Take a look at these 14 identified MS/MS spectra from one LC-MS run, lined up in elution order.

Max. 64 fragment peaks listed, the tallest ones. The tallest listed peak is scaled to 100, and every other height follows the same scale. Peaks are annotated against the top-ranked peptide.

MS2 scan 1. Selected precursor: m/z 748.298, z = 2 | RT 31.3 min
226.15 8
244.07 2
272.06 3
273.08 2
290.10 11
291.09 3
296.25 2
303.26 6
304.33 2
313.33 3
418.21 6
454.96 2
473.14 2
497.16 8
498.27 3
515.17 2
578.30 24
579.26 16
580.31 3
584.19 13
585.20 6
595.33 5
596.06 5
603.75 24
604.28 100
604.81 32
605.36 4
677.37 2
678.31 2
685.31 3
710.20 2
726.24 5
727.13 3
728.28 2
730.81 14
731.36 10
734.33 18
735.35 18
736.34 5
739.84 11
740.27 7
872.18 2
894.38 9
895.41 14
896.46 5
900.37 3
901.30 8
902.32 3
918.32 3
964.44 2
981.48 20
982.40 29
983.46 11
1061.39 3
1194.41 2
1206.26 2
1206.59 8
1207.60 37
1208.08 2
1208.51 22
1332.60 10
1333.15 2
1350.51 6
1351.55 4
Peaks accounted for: y(3) 303.26, y(4) 418.21, y(5) 578.30, y(6) 677.37, y(7) 734.33, y(8) 894.38, y(9) 981.48, y(11) 1206.59, y(11)++ 603.75, b(2) 290.10, b(4) 515.17, b(8) 918.32, y(9)-NH3 964.44, b(2)-H2O 272.06, b(4)-H2O 497.16, b(5)-H2O 584.19, b(8)-H2O 900.37, b(8)-NH3 901.30, b(9)-NH3 1061.39, b(12)-NH3 1332.60, b(8)-NH3 M+1 902.32
Best candidate: EC[Carbamidomethyl]PQSC[Carbamidomethyl]GVC[Carbamidomethyl]DGVK
Reliability: 0.99
Protein: ShKT domain-containing protein (AB1Y20_021175, A0AB34JKS4) | Location: 164-176 | Species: Prymnesium parvum

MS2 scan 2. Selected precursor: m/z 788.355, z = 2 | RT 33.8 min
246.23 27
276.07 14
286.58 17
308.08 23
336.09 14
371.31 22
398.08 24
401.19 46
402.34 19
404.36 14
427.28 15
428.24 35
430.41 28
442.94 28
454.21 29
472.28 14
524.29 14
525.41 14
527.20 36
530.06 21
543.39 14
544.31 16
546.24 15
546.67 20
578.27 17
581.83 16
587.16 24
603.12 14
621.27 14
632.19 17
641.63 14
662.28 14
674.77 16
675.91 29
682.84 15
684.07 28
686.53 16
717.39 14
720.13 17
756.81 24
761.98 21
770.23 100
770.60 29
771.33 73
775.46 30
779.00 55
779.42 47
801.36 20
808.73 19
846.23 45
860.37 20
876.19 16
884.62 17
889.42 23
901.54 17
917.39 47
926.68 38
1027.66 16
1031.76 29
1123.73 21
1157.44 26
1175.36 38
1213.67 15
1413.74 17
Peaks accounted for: y(3) 401.19, y(4) 530.06, y(5) 587.16, y(7) 775.46, y(8) 846.23, y(9) 917.39, b(8) 801.36, b(12) 1175.36, b(12)-H2O 1157.44, parent-H2O++ 779.00
Best candidate: AQAEC[Carbamidomethyl]VAASTGEPER
Reliability: 0.90
Protein: Thioredoxin domain-containing protein (AB1Y20_017896, A0AB34JQP1) | Location: 157-171 | Species: Prymnesium parvum

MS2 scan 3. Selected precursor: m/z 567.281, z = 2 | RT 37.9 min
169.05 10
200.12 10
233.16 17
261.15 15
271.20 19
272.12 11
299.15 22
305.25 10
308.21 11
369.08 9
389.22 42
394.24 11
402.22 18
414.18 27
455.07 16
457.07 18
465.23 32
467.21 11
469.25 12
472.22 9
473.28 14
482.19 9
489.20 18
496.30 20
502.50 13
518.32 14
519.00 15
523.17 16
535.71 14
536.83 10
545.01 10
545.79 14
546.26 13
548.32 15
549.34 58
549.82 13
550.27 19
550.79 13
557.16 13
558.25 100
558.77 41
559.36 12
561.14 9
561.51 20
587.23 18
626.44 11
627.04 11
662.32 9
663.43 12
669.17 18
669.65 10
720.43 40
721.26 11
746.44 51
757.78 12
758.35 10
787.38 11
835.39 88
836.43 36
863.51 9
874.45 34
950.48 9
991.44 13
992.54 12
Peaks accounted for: y(3) 305.25, y(4) 465.23, y(6) 663.43, y(7) 720.43, y(8) 835.39, y(10) 991.44, y(10)++ 496.30, b(3) 200.12, b(4) 299.15, b(5) 414.18, y(5)-H2O 546.26, a(4) 271.20, parent-H2O++ 558.25, y(7) M+1 721.26, y(8) M+1 836.43
Best candidate: AAGVDGVVC[Carbamidomethyl]SAK
Reliability: 0.99
Protein: Orotidine 5'-phosphate decarboxylase (AB1Y20_012056, A0AB34IQP4) | Location: 148-159 | Species: Prymnesium parvum

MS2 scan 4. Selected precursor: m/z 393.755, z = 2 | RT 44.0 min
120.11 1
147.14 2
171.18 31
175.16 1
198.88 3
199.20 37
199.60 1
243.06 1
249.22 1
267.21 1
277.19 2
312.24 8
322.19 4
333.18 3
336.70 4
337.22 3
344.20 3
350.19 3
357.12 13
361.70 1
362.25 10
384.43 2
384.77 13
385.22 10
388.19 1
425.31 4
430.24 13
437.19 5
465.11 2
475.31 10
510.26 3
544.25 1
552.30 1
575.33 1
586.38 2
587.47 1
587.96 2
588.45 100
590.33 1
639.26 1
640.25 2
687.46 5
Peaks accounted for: y(4) 362.25, y(5) 475.31, y(6) 588.45, y(7) 687.46, b(2) 199.20, b(3) 312.24, b(4) 425.31, a(2) 171.18, parent-H2O++ 384.77
Best candidate: VVLLGGTK
Reliability: 0.99
Protein: K Homology domain-containing protein (AB1Y20_014588, A0AB34IB10) | Location: 147-154 | Species: Prymnesium parvum

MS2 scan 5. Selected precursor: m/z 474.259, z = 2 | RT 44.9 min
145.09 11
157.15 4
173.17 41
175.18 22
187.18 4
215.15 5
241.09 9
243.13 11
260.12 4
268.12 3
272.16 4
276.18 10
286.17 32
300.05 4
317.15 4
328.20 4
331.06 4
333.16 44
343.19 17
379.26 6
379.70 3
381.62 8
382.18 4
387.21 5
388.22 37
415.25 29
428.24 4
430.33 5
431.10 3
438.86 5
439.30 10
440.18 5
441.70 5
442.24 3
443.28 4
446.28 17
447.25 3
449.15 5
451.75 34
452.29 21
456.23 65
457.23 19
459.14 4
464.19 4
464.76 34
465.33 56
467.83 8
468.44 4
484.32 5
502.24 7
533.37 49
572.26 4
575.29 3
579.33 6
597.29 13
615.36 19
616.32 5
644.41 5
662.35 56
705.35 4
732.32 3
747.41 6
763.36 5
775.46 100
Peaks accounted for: y(1) 175.18, y(2) 276.18, y(3) 333.16, y(4) 446.28, y(5) 533.37, y(6) 662.35, y(7) 775.46, y(7)++ 388.22, b(2) 173.17, b(3) 286.17, b(4) 415.25, b(5) 502.24, b(6) 615.36, y(1)-H2O 157.15, y(4)-H2O 428.24, b(3)-H2O 268.12, b(5)-H2O 484.32, b(6)-H2O 597.29, a(2) 145.09, parent-H2O++ 465.33, y(4) M+1 447.25, b(6) M+1 616.32
Best candidate: TALESLGTR
Reliability: 0.99
Protein: Elongation factor Ts, mitochondrial (AB1Y20_003886, A0AB34J8J9) | Location: 231-239 | Species: Prymnesium parvum

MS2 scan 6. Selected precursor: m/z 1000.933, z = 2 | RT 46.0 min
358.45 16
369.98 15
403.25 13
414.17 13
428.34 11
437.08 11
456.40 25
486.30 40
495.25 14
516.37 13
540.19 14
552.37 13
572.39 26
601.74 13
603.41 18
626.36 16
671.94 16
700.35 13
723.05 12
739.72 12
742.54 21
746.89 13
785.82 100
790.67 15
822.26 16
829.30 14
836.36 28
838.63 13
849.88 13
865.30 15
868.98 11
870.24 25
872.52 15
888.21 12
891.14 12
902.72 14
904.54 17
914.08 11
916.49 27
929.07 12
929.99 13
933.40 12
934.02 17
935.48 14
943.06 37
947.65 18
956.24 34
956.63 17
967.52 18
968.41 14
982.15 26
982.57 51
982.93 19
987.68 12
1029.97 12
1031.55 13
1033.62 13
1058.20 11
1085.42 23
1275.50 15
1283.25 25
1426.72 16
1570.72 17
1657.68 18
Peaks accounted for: y(3) 403.25, y(5) 603.41, y(8) 916.49, y(9) 1031.55, y(11) 1275.50, y(14) 1570.72, y(14)++ 785.82, y(15) 1657.68, y(15)++ 829.30, y(18)++ 929.99, b(12) 1085.42, y(6)-H2O 700.35
Best candidate: AAGGSSPPTEDDPTDEAVER
Reliability: 0.99
Protein: Thioredoxin domain-containing protein (AB1Y20_017664, A0AB34JNT1) | Location: 76-95 | Species: Prymnesium parvum

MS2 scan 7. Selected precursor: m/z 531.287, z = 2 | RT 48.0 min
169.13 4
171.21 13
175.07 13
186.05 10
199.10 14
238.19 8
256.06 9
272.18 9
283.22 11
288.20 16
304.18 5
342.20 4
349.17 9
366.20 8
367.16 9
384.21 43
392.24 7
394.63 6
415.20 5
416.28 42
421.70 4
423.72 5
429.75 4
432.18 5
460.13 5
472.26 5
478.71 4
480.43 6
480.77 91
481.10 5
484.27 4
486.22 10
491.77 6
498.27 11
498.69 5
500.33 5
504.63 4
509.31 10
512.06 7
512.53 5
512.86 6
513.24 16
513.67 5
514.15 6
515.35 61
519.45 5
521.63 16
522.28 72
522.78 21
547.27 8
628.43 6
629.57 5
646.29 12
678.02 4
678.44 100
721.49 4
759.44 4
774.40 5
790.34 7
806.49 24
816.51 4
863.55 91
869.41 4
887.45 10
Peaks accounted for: y(1) 175.07, y(2) 288.20, y(3) 416.28, y(4) 515.35, y(5) 678.44, y(6) 806.49, y(7) 863.55, y(8)++ 480.77, b(2) 199.10, b(3) 256.06, b(4) 384.21, b(5) 547.27, b(6) 646.29, b(7) 774.40, b(8) 887.45, y(4)-NH3 498.27, b(3)-H2O 238.19, b(4)-H2O 366.20, b(4)-NH3 367.16, b(8)-H2O 869.41, a(2) 171.21, parent-H2O++ 522.28
Best candidate: TPGQYVQIR
Reliability: 0.99
Protein: FAD-binding FR-type domain-containing protein (AB1Y20_022944, A0AB34JF99) | Location: 77-85 | Species: Prymnesium parvum

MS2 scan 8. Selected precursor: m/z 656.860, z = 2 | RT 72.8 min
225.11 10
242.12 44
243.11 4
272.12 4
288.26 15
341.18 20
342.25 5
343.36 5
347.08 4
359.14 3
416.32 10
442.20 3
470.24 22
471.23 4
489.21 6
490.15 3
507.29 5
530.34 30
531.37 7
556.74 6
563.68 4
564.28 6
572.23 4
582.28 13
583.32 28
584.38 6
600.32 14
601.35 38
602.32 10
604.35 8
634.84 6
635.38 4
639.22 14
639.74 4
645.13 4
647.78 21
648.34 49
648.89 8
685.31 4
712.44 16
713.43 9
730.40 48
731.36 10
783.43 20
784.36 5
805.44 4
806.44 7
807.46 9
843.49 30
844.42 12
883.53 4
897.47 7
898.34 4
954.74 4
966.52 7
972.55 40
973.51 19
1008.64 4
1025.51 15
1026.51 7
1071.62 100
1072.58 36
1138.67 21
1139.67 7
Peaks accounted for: y(2) 288.26, y(3) 416.32, y(4) 530.34, y(5) 601.35, y(6) 730.40, y(7) 843.49, y(8) 972.55, y(9) 1071.62, y(10)++ 600.32, b(2) 242.12, b(3) 341.18, b(4) 470.24, b(5) 583.32, b(6) 712.44, b(7) 783.43, b(8) 897.47, b(9) 1025.51, b(10) 1138.67, b(2)-NH3 225.11, b(9)-NH3 1008.64, a(4) 442.20, parent-H2O++ 648.34, b(4) M+1 471.23, y(4) M+1 531.37, y(5) M+1 602.32, b(6) M+1 713.43, y(6) M+1 731.36, b(7) M+1 784.36, y(7) M+1 844.42, b(8) M+1 898.34, y(8) M+1 973.51, b(9) M+1 1026.51, y(9) M+1 1072.58, b(10) M+1 1139.67
Best candidate: IQVELEANQLR
Reliability: 0.99
Protein: Uncharacterized protein (AB1Y20_001598, A0AB34K876) | Location: 982-992 | Species: Prymnesium parvum

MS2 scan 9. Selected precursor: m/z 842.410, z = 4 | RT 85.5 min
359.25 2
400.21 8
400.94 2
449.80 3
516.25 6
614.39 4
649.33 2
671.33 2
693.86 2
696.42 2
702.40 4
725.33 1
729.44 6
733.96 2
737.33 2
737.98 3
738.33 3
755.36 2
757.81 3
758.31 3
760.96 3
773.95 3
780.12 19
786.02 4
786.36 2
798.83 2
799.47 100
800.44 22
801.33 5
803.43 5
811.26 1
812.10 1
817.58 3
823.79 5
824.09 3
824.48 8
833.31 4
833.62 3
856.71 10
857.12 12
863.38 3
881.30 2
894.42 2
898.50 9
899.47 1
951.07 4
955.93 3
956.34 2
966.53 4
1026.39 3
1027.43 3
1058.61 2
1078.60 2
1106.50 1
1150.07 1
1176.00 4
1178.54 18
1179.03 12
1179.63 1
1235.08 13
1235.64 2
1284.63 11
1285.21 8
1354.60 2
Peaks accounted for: y(4) 516.25, y(6) 702.40, y(7) 799.47, y(7)++ 400.21, y(8) 898.50, y(8)++ 449.80, b(19)++ 955.93, b(24)++ 1178.54, b(25)++ 1235.08, b(26)++ 1284.63, b(26)+++ 857.12, y(7) M+1 800.44, y(8) M+1 899.47
Best candidate: AEGRPVVLADGSYASQTAHEDGSGLVPGEPMLR
Reliability: 0.90
Protein: Coatomer subunit beta (AB1Y20_001999, A0AB34JA88) | Location: 499-531 | Species: Prymnesium parvum

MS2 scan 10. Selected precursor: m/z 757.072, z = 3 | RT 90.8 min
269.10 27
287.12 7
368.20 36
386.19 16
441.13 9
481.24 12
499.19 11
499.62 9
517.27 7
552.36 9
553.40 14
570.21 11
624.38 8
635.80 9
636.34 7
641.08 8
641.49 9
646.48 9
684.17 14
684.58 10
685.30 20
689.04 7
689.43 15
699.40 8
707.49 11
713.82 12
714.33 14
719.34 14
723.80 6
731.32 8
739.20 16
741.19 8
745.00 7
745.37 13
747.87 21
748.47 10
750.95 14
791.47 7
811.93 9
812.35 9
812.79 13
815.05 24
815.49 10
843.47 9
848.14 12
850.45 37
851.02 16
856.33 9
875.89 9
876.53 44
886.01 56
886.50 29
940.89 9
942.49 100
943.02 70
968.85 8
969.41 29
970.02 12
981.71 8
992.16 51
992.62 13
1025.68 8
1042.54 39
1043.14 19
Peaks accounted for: y(4) 517.27, y(12)++ 685.30, y(13)++ 714.33, y(15)++ 815.05, y(16)++ 850.45, y(17)++ 886.01, y(18)++ 942.49, y(19)++ 992.16, y(20)++ 1042.54, y(21)+++ 719.34, b(3) 287.12, b(4) 386.19, b(5) 499.19, b(6) 570.21, b(7) 641.49, b(9) 843.47, b(3)-H2O 269.10, b(4)-H2O 368.20, b(5)-H2O 481.24, b(6)-H2O 552.36, b(7)-NH3 624.38
Best candidate: NATVIAADSGGLQQIEALRVDK
Reliability: 0.90
Protein: cGMP-dependent protein kinase (AB1Y20_003056, A0AB34JCB7) | Location: 294-315 | Species: Prymnesium parvum

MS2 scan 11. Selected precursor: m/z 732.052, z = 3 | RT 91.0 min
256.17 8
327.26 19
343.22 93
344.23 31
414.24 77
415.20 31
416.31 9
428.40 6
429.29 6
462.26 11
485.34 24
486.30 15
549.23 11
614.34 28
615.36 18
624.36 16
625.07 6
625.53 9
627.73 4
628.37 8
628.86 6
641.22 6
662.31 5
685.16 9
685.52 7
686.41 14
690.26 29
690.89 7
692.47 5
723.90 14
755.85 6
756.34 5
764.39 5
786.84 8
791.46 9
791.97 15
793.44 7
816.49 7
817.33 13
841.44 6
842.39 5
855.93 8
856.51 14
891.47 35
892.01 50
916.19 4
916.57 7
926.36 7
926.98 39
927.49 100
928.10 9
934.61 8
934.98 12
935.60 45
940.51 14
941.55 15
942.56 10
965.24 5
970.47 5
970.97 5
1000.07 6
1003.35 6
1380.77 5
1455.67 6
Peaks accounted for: y(3) 343.22, y(4) 414.24, y(5) 485.34, y(6) 614.34, y(7) 685.52, y(8) 816.49, y(12)++ 627.73, y(18)++ 934.98, y(19)++ 970.47, b(3) 256.17, b(4) 327.26, b(7) 624.36, b(10) 940.51, b(14)++ 690.26, b(17)++ 855.93
Best candidate: GVVAPTVTSQPELVMAEAAPAR
Reliability: 0.90
Protein: Uncharacterized protein (AB1Y20_006773, A0AB34IZA0) | Location: 298-319 | Species: Prymnesium parvum

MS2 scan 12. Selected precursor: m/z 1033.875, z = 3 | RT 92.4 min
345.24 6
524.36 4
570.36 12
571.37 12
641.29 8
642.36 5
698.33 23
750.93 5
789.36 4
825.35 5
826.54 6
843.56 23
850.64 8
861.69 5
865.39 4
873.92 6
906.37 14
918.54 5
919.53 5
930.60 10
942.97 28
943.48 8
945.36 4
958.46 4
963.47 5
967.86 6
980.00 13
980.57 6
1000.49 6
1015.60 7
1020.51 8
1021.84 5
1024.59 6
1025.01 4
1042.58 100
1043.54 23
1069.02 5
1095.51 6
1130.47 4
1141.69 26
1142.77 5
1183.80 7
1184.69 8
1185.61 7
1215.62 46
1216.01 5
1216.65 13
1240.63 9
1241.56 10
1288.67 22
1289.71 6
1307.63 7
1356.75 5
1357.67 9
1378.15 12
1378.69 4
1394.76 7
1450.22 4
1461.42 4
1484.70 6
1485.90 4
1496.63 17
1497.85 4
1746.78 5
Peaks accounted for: y(3) 345.24, y(10) 1042.58, y(11) 1141.69, y(11)++ 571.37, y(12) 1288.67, y(17)++ 942.97, y(25)++ 1394.76, y(25)+++ 930.60, b(5) 524.36, b(8) 850.64, b(9) 963.47, b(11) 1215.62, b(16)++ 906.37, b(17)++ 980.00, b(25)++ 1378.15, y(10)-H2O 1024.59, b(18)-H2O++ 1020.51, y(10) M+1 1043.54, y(11) M+1 1142.77, y(12) M+1 1289.71
Best candidate: TPLPDQVVIHDPKEELFVPPTTSVDPTK
Reliability: 0.90
Protein: 40S ribosomal protein S3 (AB1Y20_010291, A0AB34K8H5) | Location: 202-229 | Species: Prymnesium parvum

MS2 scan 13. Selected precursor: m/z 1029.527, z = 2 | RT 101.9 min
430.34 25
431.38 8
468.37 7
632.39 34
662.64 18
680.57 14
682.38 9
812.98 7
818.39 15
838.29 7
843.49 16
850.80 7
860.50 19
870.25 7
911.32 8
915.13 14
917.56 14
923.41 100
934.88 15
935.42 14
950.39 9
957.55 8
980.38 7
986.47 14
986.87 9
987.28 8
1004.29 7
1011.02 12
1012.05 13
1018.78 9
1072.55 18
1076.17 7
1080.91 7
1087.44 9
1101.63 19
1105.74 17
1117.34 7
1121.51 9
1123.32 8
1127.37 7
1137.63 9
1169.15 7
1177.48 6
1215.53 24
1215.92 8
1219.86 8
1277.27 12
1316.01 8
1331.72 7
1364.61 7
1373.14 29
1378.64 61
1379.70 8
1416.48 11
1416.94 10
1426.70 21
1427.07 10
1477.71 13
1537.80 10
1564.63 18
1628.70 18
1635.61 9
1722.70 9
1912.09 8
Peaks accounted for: y(4) 430.34, y(6) 632.39, y(7) 818.39, y(9) 986.47, y(10) 1101.63, y(11) 1215.53, y(12) 1378.64, y(13) 1477.71, y(14) 1564.63, y(15) 1635.61, y(17)++ 923.41, b(8) 843.49, b(9) 957.55, b(10) 1072.55, b(13) 1426.70, b(15) 1628.70, y(4) M+1 431.38, y(12) M+1 1379.70
Best candidate: LVPLASVYNDPAWSDPSVK
Reliability: 0.99
Protein: UDP-glucose:glycoprotein glucosyltransferase (AB1Y20_009863, A0AB34K764) | Location: 543-561 | Species: Prymnesium parvum

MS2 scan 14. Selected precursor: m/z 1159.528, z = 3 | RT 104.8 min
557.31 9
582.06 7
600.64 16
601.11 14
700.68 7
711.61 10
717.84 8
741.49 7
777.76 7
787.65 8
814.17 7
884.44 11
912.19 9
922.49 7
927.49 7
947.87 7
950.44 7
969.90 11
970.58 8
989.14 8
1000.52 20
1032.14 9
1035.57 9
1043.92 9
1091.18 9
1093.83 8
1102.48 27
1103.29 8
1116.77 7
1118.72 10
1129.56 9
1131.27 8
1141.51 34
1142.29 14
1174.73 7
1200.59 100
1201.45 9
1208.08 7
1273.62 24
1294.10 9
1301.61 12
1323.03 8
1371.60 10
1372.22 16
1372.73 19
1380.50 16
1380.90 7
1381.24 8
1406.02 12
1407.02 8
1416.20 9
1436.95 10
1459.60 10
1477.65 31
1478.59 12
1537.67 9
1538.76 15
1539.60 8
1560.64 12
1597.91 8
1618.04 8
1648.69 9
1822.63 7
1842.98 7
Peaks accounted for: y(11) 1200.59, y(12) 1301.61, y(13) 1372.73, y(20)++ 1000.52, y(22)++ 1102.48, y(27)++ 1380.50, y(28)++ 1416.20, b(12) 1273.62, b(14) 1477.65, b(5)-H2O 557.31, b(14)-H2O 1459.60, b(21)-H2O++ 1043.92, y(11) M+1 1201.45, b(14) M+1 1478.59
Best candidate: DVC[Carbamidomethyl]TVAAPC[Carbamidomethyl]DAIGFSPTAATVATPPDDAALGEC[Carbamidomethyl]R
Reliability: 0.90
Protein: Apple domain-containing protein (AB1Y20_016331, A0AB34ICG1) | Location: 305-338 | Species: Prymnesium parvum

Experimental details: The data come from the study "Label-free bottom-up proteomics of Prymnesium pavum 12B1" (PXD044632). Species sampled: Prymnesium parvum. Conditions of this sample: strain: 12B1; material: lyophilized cell pellet; extract: tryptic peptides (urea/SDS lysate). The digesting enzyme was trypsin. The instrument was Orbitrap Fusion, and the fragmentation method was CID. MS2 resolution: low (0.5 m/z tolerance).